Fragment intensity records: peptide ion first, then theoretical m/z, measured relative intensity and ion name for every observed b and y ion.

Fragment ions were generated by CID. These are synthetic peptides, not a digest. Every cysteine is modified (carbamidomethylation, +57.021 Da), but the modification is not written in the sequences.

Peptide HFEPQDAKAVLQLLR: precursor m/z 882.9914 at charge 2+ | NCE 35
- 285.135 12.96 <b2>
- 288.203 0.87 <y2>
- 401.287 1.53 <y3>
- 414.177 13.10 <b3>
- 506.337 3.36 <y9²⁺>
- 511.230 0.98 <b4>
- 512.746 0.25 <b9²⁺>
- 529.346 4.36 <y4>
- 562.280 0.61 <b10²⁺>
- 627.880 3.71 <y11²⁺>
- 639.289 2.49 <b5>
- 642.430 13.61 <y5>
- 676.406 30.81 <y12²⁺>
- 682.852 2.71 <b12²⁺>
- 739.394 3.05 <b13²⁺>
- 740.928 24.11 <y13²⁺>
- 741.498 24.11 <y6>
- 754.315 24.65 <b6>
- 795.936 3.36 <b14²⁺>
- 812.535 24.67 <y7>
- 814.462 24.40 <y14²⁺>
- 825.353 10.14 <b7>
- 940.630 10.05 <y8>
- 953.448 4.62 <b8>
- 1011.667 40.70 <y9>
- 1024.485 1.16 <b9>
- 1123.553 6.76 <b10>
- 1126.694 8.20 <y10>
- 1236.637 4.82 <b11>
- 1254.753 3.56 <y11>
- 1351.806 100.00 <y12>
- 1364.696 2.49 <b12>
- 1477.780 0.94 <b13>
- 1480.848 48.75 <y13>
- 1590.864 3.46 <b14>
- 1627.917 2.35 <y14>

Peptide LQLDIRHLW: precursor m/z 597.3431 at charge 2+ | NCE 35
- 205.097 17.72 <y1>
- 242.150 24.78 <b2>
- 306.174 2.76 <y4²⁺>
- 318.181 10.64 <y2>
- 355.234 5.38 <b3>
- 362.716 5.10 <y5²⁺>
- 370.227 0.84 <b6²⁺>
- 420.230 1.63 <y6²⁺>
- 438.756 32.52 <b7²⁺>
- 455.240 6.29 <y3>
- 470.261 12.26 <b4>
- 476.772 19.21 <y7²⁺>
- 495.298 100.00 <b8²⁺>
- 540.801 27.08 <y8²⁺>
- 583.345 20.30 <b5>
- 611.341 16.48 <y4>
- 724.425 34.94 <y5>
- 739.446 10.88 <b6>
- 839.452 30.22 <y6>
- 876.505 30.52 <b7>
- 952.536 57.37 <y7>
- 989.589 27.78 <b8>
- 1080.595 3.14 <y8>

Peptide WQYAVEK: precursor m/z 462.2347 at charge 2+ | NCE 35
- 147.113 1.48 <y1>
- 276.155 3.77 <y2>
- 315.145 35.94 <b2>
- 375.224 2.94 <y3>
- 478.208 2.19 <b3>
- 549.246 1.37 <b4>
- 609.324 100.00 <y5>
- 648.314 2.90 <b5>
- 737.383 12.24 <y6>
- 777.357 3.43 <b6>

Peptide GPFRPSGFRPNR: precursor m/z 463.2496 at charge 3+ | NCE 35
- 145.085 0.34 <y2²⁺>
- 155.081 13.38 <b2>
- 175.119 28.76 <y1>
- 193.611 9.39 <y3²⁺>
- 229.629 6.48 <b4²⁺>
- 271.662 4.45 <y4²⁺>
- 278.156 1.96 <b5²⁺>
- 289.162 6.16 <y2>
- 302.150 8.38 <b3>
- 321.672 4.63 <b6²⁺>
- 345.196 8.07 <y5²⁺>
- 350.182 5.51 <b7²⁺>
- 373.706 9.06 <y6²⁺>
- 386.215 100.00 <y3>
- 417.222 12.70 <y7²⁺>
- 423.716 10.14 <b8²⁺>
- 465.749 20.45 <y8²⁺>
- 501.767 56.59 <b9²⁺>
- 542.316 4.13 <y4>
- 543.799 3.37 <y9²⁺>
- 550.293 6.57 <b10²⁺>
- 555.304 5.87 <b5>
- 617.334 16.36 <y10²⁺>
- 642.336 8.60 <b6>
- 689.384 0.31 <y5>
- 699.357 11.33 <b7>
- 746.406 0.76 <y6>
- 833.438 1.45 <y7>
- 846.426 12.34 <b8>
- 930.490 0.99 <y8>
- 1002.527 0.38 <b9>
- 1099.580 0.31 <b10>

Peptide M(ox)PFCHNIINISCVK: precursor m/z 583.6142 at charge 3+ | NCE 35
- 245.095 4.05 <b2>
- 246.181 1.16 <y2>
- 247.126 1.39 <y4²⁺>
- 303.668 0.72 <y5²⁺>
- 345.130 2.44 <b5²⁺>
- 360.689 3.34 <y6²⁺>
- 392.164 3.35 <b3>
- 402.152 40.11 <b6²⁺>
- 406.212 4.32 <y3>
- 417.231 5.49 <y7²⁺>
- 458.694 100.00 <b7²⁺>
- 473.773 2.72 <y8²⁺>
- 493.244 32.35 <y4>
- 515.236 54.10 <b8²⁺>
- 552.195 7.89 <b4>
- 572.257 36.77 <b9²⁺>
- 599.324 2.02 <y10²⁺>
- 606.328 17.72 <y5>
- 628.799 11.90 <b10²⁺>
- 672.315 3.55 <b11²⁺>
- 679.339 7.72 <y11²⁺>
- 689.253 10.97 <b5>
- 720.371 99.56 <y6>
- 752.874 24.10 <y12²⁺>
- 801.400 14.95 <y13²⁺>
- 803.296 6.57 <b6>
- 833.455 58.79 <y7>
- 916.380 11.45 <b7>
- 946.539 4.24 <y8>
- 1029.464 3.54 <b8>
- 1060.582 1.16 <y9>
- 1143.507 0.63 <b9>
- 1197.641 0.33 <y10>
- 1256.591 0.13 <b10>
- 1343.624 0.08 <b11>
- 1504.740 0.10 <y12>